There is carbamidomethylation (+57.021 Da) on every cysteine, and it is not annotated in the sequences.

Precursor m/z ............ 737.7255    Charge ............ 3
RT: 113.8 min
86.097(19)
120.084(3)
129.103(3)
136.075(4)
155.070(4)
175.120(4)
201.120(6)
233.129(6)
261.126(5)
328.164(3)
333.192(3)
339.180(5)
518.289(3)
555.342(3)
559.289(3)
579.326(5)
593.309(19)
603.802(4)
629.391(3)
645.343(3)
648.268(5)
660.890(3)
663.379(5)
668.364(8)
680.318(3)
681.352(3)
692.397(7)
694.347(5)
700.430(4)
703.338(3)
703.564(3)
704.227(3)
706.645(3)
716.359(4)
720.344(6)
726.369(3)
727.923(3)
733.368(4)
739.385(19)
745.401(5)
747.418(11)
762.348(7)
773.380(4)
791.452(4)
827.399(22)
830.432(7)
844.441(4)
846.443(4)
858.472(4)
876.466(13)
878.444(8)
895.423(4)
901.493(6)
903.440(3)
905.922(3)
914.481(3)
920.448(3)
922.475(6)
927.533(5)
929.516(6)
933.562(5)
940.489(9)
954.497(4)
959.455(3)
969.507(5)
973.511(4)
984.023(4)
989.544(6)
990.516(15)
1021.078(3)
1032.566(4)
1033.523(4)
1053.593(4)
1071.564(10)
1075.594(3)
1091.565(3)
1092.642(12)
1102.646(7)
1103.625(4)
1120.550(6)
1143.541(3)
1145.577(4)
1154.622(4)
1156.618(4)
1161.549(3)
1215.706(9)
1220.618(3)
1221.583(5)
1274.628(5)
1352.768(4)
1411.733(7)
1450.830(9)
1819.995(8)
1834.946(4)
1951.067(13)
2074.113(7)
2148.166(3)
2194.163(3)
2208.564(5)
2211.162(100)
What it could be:
1. M(+15.99)LMEQLPHLLIEGMLISAR (confidence 90%)
2. MLM(+15.99)EQLPHLLIEGMLISAR (confidence 5%)
Modifications: oxidation on M1 | Calculated monoisotopic mass: 2210.1625 Da | Precursor mass error: -3.6 ppm | Bonds covered: 12 of 18 | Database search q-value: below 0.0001 | Precursor neutral mass: 2210.155 Da
Peaks accounted for (first sequence): {"2211.16": "p", "86.10": "imm L/I", "1951.07": "y17", "876.47": "y8", "747.42": "y7", "1215.71": "y11", "1820.00": "y16", "668.36": "b11(2+)", "1102.65": "y10", "762.35": "b6", "989.54": "y9", "233.13": "a2", "901.49": "y16-H2O(2+)", "261.13": "b2", "1032.57": "y18(2+)", "175.12": "y1", "1352.77": "y12", "333.19": "y3"}
Probably co-isolated: AFTGEPISQETLLSFFEAAR [z=3] - b7 716.36, y7 827.40, y8 940.49, y10 1154.62, b11 1161.55, b12 1274.63

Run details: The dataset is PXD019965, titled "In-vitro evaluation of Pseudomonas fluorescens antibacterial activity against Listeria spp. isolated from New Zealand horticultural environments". Sample origin: Pseudomonas fluorescens. The sample: material: cells; medium: BHI broth; time: 24 h growth; extract: whole-cell lysate, tryptic digest. The peptides come from proteins digested with trypsin. Instrument | TripleTOF 6600.